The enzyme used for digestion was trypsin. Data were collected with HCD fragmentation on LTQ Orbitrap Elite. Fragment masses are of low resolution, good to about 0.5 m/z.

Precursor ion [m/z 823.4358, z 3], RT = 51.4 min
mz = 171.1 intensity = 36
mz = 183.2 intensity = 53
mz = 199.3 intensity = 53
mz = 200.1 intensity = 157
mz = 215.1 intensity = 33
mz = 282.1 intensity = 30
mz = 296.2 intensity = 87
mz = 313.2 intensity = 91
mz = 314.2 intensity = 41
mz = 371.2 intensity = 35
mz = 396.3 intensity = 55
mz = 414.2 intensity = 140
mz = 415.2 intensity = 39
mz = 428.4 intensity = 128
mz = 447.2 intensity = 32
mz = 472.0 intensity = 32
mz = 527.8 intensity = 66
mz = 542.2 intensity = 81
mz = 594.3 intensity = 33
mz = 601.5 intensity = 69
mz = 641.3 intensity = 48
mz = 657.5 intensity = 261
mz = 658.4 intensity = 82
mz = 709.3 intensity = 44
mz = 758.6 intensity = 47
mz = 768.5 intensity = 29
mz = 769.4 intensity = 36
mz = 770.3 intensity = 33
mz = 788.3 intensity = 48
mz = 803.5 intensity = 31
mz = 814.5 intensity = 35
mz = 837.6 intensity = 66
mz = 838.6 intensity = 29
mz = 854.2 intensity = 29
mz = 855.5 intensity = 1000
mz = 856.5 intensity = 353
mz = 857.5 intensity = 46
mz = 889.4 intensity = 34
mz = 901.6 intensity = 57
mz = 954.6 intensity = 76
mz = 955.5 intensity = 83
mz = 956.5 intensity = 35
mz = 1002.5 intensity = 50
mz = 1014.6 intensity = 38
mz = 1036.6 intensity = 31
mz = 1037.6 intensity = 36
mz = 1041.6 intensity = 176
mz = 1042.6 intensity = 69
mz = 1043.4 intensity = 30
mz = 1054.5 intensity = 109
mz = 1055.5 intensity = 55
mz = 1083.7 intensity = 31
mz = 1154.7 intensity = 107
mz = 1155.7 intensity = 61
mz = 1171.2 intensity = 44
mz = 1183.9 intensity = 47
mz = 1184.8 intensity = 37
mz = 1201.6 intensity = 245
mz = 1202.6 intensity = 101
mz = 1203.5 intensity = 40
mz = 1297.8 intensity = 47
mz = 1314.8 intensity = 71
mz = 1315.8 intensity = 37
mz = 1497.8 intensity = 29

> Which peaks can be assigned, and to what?
  183.2 b(2)-NH3
  200.1 b(2)
  296.2 b(3)-NH3
  313.2 b(3)
  396.3 b(4)-H2O
  414.2 b(4)
  415.2 b(4)+i
  428.4 y(8)^2
  447.2 y(4)
  542.2 y(5)-H2O
  601.5 b(11)^2
  657.5 y(6)
  658.4 y(6)+i
  769.4 b(7)
  855.5 y(8)
  856.5 y(8)+i
  954.6 y(9)
  1036.6 b(10)-H2O
  1037.6 b(10)-NH3
  1041.6 y(10)
  1042.6 y(10)+i
  1054.5 b(10)
  1055.5 b(10)+i
  1154.7 y(11)
  1155.7 y(11)+i
  1201.6 b(11)
  1202.6 b(11)+i
  1314.8 b(12)
  1315.8 b(12)+i
  1497.8 b(14)-NH3

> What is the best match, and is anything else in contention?
AQLTPEEADVFIISVPTPINADK - very high, 99%

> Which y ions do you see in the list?
y4, y6, y8, y9, y10 and y11.

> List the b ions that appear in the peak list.
b2, b3, b4, b7, b10, b11 and b12.

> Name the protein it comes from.
Nucleotide sugar dehydrogenase (Ccel_2929, B8I8C3, Ruminiclostridium cellulolyticum), residues 73 to 95.